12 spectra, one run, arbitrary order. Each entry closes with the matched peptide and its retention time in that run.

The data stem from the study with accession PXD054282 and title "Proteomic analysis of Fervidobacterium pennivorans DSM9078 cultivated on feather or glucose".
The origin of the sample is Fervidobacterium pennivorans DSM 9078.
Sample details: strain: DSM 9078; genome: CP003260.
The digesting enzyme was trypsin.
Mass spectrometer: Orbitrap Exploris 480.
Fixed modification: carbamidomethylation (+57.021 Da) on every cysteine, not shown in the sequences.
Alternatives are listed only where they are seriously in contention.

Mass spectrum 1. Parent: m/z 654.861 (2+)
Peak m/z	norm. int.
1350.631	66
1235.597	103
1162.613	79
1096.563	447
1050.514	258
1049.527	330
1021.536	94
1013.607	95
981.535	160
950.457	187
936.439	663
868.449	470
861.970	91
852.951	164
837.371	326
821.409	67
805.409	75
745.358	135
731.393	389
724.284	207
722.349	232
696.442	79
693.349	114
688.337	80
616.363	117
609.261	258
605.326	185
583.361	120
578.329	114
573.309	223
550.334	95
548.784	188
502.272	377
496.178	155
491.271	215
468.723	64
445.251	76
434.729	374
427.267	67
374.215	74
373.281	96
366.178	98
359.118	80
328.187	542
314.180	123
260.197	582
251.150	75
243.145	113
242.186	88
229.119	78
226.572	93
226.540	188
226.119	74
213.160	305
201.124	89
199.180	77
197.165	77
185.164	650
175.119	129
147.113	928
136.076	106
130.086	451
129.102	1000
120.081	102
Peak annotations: y1 147.113; y2 260.197; y3 373.281; y5 616.363; y6 731.393; y7 868.449; y7++ 434.729; y8 981.535; y8++ 491.271; y9 1096.563; y9++ 548.784; y10++ 605.326; b2 213.160; b3 328.187; b5 578.329; b6 693.349; b7 821.409; b8 936.439; b8++ 468.723; b9 1049.527; b10 1162.613; y1-H2O 129.102; y1-NH3 130.086; y2-H2O 242.186; a2 185.164; a5 550.334; a9 1021.536; internal-LD-CO 201.124; internal-LD 229.119; internal-LH 251.150; internal-DQD 359.118; internal-DLH 366.178; internal-HDQD 496.178
Suggested sequence: VLDLHDQDIIK [almost certain]
RT: 61.9 min

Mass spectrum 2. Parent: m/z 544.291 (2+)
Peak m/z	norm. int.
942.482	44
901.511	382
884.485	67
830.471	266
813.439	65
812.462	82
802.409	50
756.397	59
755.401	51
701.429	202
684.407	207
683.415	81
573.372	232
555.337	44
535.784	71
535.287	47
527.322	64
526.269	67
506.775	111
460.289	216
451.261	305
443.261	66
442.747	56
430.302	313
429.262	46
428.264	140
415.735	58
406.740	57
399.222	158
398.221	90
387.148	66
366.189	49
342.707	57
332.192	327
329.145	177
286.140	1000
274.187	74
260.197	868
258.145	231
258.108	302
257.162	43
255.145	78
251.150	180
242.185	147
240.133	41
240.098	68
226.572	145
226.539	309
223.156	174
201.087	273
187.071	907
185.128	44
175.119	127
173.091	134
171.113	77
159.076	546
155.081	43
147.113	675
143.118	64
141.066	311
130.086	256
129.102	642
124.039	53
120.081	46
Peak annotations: y1 147.113; y3 332.192; y4 460.289; y5 573.372; y6 701.429; y7 830.471; y7++ 415.735; y8 901.511; y8++ 451.261; b2 187.071; b3 258.108; b4 387.148; b7 756.397; y1-H2O 129.102; y1-NH3 130.086; y2-H2O 257.162; y2-NH3 258.145; y4-NH3 443.261; y6-NH3 684.407; y6-NH3++ 342.707; y7-H2O 812.462; y7-NH3 813.439; y7-H2O++ 406.740; y8-NH3 884.485; y8-NH3++ 442.747; y9-H2O++ 506.775; b3-H2O 240.098; a2 159.076; precursor-H2O++ 535.287; precursor-NH3++ 535.784; internal-EA-CO 173.091; internal-EA 201.087; internal-LK 242.185; internal-AEQ 329.145
Suggested sequence: GEAEQLKGQK [almost certain]
RT: 24.2 min

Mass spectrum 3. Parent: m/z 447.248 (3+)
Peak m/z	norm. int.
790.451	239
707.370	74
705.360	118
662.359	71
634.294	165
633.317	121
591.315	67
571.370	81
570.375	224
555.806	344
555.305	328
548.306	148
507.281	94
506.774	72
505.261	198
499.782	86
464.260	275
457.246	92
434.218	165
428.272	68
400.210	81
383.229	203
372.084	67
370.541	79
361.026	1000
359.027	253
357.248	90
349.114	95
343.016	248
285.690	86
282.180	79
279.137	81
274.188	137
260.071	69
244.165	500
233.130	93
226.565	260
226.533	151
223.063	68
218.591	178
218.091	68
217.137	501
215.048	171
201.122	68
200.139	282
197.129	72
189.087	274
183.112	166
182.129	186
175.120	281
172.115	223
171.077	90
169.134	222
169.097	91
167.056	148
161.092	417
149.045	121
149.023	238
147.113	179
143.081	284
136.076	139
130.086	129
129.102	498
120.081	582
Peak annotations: y1 147.113; y5 570.375; y5++ 285.690; y7 790.451; y8++ 464.260; y9++ 499.782; y10++ 548.306; b8++ 434.218; y1-H2O 129.102; y1-NH3 130.086; y3-NH3++ 200.139; a2 217.137; imm. Y 136.076
Suggested sequence: MLPAHGYPGLRK [almost certain]
RT: 25.5 min

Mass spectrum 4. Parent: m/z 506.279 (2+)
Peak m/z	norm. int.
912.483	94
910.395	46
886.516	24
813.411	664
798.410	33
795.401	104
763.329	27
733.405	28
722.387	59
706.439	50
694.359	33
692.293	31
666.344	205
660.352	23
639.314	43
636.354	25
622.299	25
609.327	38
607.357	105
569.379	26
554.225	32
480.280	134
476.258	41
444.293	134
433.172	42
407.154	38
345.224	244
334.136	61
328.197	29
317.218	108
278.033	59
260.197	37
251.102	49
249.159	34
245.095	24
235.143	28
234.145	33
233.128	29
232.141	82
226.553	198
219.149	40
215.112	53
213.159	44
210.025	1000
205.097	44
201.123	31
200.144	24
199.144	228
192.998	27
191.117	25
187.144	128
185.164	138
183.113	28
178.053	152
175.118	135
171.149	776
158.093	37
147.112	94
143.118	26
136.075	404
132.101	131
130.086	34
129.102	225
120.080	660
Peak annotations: y1 147.112; y2 260.197; y3 317.218; y4 480.280; y5 609.327; y6 666.344; y7 813.411; y8 912.483; b2 199.144; y1-H2O 129.102; y1-NH3 130.086; y7-H2O 795.401; b3-H2O 328.197; a2 171.149; internal-FG 205.097; internal-GEYG 407.154; imm. F 120.080; imm. Y 136.075
Suggested sequence: VVFGEYGLK [almost certain]
RT: 60.0 min

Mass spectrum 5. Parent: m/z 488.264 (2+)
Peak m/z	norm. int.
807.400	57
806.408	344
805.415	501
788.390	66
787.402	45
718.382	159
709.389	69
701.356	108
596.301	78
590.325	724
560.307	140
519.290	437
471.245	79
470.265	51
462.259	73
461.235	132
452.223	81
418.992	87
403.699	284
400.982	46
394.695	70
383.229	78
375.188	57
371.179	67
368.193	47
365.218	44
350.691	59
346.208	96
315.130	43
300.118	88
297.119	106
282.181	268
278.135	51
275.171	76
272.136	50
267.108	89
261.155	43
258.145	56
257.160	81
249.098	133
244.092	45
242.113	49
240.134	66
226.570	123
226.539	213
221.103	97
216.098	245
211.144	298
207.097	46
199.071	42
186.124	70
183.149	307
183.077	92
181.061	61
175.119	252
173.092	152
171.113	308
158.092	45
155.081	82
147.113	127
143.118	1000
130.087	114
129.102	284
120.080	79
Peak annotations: y1 175.119; y5 519.290; y6 590.325; y7 718.382; y8 805.415; b2 171.113; b3 258.145; y1-NH3 158.092; y2-NH3 257.160; y7-NH3 701.356; y7-H2O++ 350.691; y8-H2O 787.402; y8-NH3 788.390; y8-NH3++ 394.695; b3-H2O 240.134; b4-H2O 368.193; a2 143.118; internal-SQ 216.098
Suggested sequence: GISQAGSTVR [almost certain]
RT: 17.6 min

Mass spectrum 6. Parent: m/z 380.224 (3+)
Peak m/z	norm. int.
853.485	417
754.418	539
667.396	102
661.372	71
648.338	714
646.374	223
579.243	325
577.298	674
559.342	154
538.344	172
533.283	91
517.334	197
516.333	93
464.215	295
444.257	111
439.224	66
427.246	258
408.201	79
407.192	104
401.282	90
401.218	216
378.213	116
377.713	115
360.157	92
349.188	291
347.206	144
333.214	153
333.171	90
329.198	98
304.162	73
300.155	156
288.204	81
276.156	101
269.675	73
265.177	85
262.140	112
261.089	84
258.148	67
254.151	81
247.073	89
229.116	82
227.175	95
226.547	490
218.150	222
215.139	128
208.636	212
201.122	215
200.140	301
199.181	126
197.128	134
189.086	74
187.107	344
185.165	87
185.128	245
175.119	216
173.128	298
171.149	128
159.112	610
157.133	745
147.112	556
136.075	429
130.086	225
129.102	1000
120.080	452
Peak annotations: y1 175.119; y2 288.204; y3 401.282; y4 538.344; y4++ 269.675; y6 754.418; y6++ 377.713; y7 853.485; y7++ 427.246; b2 187.107; a2 159.112
Suggested sequence: VSVVSEHILR [almost certain]
RT: 39.1 min

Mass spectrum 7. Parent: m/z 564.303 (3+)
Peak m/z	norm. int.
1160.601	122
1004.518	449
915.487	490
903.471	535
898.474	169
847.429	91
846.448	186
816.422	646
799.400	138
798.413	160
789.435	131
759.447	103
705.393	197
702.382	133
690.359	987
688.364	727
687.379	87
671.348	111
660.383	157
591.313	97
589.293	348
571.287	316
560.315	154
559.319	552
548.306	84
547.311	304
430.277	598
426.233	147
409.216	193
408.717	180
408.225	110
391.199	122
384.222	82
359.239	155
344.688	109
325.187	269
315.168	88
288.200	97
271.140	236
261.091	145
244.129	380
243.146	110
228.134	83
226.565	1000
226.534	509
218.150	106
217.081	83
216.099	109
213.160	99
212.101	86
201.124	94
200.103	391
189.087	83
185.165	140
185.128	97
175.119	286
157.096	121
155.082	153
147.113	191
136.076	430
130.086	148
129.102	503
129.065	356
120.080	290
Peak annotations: y1 175.119; y2 288.200; y3 359.239; y4 430.277; y5 559.319; y6 690.359; y8 846.448; y9 903.471; y10 1004.518; y12 1160.601; b2 129.065; b3 200.103; b4 271.140; b5 384.222; b8 687.379; a4 243.146; internal-TGG 216.099; internal-GVTG 315.168; imm. F 120.080
Suggested sequence: GAAALFGVTGGVMEAALR [almost certain]
RT: 96.0 min

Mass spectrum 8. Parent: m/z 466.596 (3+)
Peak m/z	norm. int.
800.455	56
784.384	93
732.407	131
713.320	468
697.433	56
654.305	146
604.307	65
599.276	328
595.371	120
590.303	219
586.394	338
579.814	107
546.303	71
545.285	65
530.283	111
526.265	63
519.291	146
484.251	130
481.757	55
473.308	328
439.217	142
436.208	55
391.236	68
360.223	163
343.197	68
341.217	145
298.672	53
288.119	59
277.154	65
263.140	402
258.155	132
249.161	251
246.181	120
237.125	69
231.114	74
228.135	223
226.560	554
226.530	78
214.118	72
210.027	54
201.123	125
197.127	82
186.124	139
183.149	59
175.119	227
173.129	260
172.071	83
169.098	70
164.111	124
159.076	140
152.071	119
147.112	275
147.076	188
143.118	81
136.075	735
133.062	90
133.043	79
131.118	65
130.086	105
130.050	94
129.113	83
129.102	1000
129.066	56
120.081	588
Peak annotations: y1 147.112; y2 246.181; y3 360.223; y4 473.308; y5 586.394; b2 258.155; b4 484.251; b5 599.276; b6 713.320; y1-H2O 129.102; y1-NH3 130.086; y3-NH3 343.197; a1 129.113; internal-IIN 341.217
Suggested sequence: RTPEDNVIINVK [almost certain]
RT: 40.0 min

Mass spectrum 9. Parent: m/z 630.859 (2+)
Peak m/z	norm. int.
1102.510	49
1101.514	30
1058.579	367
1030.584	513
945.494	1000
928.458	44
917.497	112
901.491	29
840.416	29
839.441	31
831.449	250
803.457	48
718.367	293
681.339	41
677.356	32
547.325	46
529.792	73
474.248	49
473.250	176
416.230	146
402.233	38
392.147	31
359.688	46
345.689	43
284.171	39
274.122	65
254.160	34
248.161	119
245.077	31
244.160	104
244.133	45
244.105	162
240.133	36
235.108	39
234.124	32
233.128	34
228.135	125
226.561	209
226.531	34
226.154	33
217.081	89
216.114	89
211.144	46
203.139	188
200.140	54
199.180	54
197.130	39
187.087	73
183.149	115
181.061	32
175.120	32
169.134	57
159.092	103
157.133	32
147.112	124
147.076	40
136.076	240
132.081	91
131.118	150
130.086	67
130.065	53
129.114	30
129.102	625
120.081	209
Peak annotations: y2 203.139; b2 254.160; b4 474.248; b6 718.367; b6++ 359.688; b7 831.449; b7++ 416.230; b8 945.494; b8++ 473.250; b9 1058.579; b9++ 529.792; a1 129.114; a7 803.457; a8 917.497; a9 1030.584; internal-LN-CO 200.140; internal-LN 228.135; imm. F 120.081; imm. Y 136.076
Suggested sequence: RPYGPFLNIIA [almost certain]
RT: 86.1 min

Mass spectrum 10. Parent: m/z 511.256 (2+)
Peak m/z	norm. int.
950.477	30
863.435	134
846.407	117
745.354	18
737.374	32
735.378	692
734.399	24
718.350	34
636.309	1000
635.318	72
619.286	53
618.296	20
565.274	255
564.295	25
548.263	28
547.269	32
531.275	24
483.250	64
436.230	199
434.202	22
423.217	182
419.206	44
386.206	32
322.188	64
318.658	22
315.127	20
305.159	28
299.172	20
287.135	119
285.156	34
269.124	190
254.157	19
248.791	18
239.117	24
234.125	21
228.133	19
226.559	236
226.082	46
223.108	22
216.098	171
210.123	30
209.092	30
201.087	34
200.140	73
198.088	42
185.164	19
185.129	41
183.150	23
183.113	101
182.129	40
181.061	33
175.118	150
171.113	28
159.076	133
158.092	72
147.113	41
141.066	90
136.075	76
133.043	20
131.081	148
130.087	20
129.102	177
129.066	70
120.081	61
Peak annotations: y1 175.118; y2 322.188; y3 436.230; y4 565.274; y5 636.309; y5++ 318.658; y6 735.378; y7 863.435; y8 950.477; b2 159.076; b3 287.135; b4 386.206; y1-NH3 158.092; y2-NH3 305.159; y3-NH3 419.206; y5-NH3 619.286; y6-NH3 718.350; y7-NH3 846.407; b2-H2O 141.066; b3-H2O 269.124; a2 131.081; internal-VA 171.113; internal-SQ-H2O 198.088; internal-QV-CO 200.140; internal-AQ(+0.98) 201.087; internal-SQ 216.098; internal-QV 228.133; internal-QVA 299.172; internal-AQ(+0.98)N 315.127; imm. F 120.081
Suggested sequence: ASQVAQ(+0.98)NFR [almost certain]
RT: 24.4 min

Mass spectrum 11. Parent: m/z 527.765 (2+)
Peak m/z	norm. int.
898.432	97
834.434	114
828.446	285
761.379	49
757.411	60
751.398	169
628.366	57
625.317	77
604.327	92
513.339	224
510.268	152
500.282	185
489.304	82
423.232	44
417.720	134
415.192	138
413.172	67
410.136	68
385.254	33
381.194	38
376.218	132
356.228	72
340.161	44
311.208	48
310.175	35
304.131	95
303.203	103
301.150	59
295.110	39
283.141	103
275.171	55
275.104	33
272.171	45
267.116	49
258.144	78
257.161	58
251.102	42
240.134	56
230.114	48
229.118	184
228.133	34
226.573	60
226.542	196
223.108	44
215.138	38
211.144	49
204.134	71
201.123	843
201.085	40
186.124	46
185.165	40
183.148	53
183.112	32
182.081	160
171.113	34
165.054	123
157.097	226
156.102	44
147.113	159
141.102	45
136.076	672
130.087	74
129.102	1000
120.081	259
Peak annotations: y1 147.113; y2 275.171; y3 376.218; y4 489.304; y5 604.327; y6 751.398; y7 898.432; b2 157.097; b3 304.131; y1-NH3 130.087; y2-H2O 257.161; y2-NH3 258.144; y7-CH4SO 834.434; b3-CH4SO 240.134; a2 129.102; internal-M(+15.99)FD 410.136; imm. F 120.081
Suggested sequence: GVM(+15.99)FDITQK [almost certain]
RT: 48.1 min

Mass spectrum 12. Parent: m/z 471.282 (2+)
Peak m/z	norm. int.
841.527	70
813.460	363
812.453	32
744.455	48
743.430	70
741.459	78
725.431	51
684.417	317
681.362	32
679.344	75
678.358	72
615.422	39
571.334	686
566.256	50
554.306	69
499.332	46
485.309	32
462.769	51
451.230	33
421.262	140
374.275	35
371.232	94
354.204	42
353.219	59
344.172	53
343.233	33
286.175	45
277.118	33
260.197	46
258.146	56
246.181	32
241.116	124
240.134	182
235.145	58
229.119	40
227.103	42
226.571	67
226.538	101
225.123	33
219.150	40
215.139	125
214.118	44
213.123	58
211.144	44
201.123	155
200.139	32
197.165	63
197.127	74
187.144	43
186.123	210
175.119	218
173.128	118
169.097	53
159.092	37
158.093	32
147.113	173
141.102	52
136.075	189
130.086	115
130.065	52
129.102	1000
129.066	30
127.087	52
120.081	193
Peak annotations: y1 175.119; y4 571.334; y4++ 286.175; y5 684.417; y6 813.460; b2 258.146; b3 371.232; y1-NH3 158.093; y2-NH3 344.172; y4-NH3 554.306; b2-H2O 240.134; b2-NH3 241.116; b3-H2O 353.219; b3-NH3 354.204; a3 343.233; precursor-NH3++ 462.769; imm. W 159.092
Suggested sequence: KEIPLWR [highly likely]
RT: 41.0 min